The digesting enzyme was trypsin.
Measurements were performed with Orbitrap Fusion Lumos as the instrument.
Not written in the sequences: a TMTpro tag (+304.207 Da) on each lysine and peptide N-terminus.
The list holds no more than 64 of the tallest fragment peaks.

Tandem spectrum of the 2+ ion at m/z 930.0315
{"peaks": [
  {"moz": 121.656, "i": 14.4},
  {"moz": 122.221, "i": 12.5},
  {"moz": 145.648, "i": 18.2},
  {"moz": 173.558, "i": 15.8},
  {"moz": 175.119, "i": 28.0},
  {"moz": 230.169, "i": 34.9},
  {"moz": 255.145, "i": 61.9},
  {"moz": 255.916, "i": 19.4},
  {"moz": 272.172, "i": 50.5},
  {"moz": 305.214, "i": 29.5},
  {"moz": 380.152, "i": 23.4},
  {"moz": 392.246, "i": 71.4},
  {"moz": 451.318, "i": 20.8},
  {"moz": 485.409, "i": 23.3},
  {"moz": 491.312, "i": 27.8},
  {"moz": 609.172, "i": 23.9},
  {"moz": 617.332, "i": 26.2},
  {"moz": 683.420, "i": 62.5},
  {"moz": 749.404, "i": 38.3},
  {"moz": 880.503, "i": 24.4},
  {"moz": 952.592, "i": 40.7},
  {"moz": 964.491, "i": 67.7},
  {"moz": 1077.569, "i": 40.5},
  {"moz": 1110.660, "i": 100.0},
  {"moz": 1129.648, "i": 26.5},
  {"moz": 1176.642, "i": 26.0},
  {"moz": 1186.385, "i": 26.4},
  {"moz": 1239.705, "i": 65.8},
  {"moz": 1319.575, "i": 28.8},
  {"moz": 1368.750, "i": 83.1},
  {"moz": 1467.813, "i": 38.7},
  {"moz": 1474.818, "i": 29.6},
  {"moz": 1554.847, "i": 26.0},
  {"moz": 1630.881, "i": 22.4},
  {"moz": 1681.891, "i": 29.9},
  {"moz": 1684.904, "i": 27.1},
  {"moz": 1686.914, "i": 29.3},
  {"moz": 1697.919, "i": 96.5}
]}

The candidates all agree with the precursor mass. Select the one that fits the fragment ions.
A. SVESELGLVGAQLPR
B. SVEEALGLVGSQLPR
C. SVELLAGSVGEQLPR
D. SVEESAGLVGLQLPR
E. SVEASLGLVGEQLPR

Choose D, SVEESAGLVGLQLPR. Looking at matched b and y ions, we get 8 for A, 10 for B, 8 for C, 15 for D and 8 for E.

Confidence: 99%
Fragment ions:
175.119 → y1
255.145 → y2-NH3
272.172 → y2
305.214 → whole tag
392.246 → b1
491.312 → b2
683.420 → y6
749.404 → b4
952.592 → y9
964.491 → b7
1077.569 → b8
1110.660 → y11
1176.642 → b9
1239.705 → y12
1368.750 → y13
1467.813 → y14
1474.818 → b12